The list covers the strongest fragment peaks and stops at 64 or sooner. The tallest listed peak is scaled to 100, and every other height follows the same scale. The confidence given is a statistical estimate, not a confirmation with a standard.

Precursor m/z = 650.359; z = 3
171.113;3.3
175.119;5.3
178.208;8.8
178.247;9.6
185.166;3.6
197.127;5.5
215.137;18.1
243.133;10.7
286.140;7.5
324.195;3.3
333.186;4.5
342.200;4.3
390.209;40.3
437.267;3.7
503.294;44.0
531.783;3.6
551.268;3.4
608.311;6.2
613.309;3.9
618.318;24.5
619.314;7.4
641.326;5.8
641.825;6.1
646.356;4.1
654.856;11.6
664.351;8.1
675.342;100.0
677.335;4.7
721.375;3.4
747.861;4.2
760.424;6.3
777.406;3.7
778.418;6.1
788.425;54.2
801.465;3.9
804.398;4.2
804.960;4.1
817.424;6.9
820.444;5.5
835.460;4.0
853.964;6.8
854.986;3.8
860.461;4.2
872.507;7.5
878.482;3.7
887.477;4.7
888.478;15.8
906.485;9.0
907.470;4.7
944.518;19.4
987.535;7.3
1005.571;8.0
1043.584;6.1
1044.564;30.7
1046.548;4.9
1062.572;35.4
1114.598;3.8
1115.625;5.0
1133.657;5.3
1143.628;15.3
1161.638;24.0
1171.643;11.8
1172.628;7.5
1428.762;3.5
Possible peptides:
1. ELVLWHGAVGVLGDIGASR, probability 99%
Molecular formula: C88H141N25O25
Theoretical neutral mass: 1948.0530 Da
From protein: Uncharacterized protein (I4F81_006798, A0ACC3C2R1)
Position in protein: 147-165
Measured neutral mass: 1948.055 Da
Residues whose order the peaks leave open: E1-L2, L4-W5, G7-A8, A17-S18
Fragment annotation: {"AV internal": 171.113, "y1": 175.119, "a2": 215.137, "b2": 243.133, "LGD internal": 286.140, "b3-H2O": 324.195, "y3": 333.186, "b3": 342.200, "y4": 390.209, "y5": 503.294, "b10²⁺": 531.783, "y6": 618.318, "y14²⁺": 654.856, "y7": 675.342, "b6-H2O": 760.424, "b6": 778.418, "y8": 788.425, "b7-H2O": 817.424, "y17²⁺": 853.964, "a8": 878.482, "b8-H2O": 888.478, "b8": 906.485, "y10": 944.518, "b9-H2O": 987.535, "y11": 1043.584, "b10-H2O": 1044.564, "b10": 1062.572, "b11-H2O": 1143.628, "b11": 1161.638, "y13": 1171.643, "b14-H2O": 1428.762}

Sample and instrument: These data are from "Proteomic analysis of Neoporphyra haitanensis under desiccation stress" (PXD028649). Biological source: Pyropia haitanensis. Digestion: trypsin. Data were collected with HCD fragmentation on Orbitrap Fusion Lumos.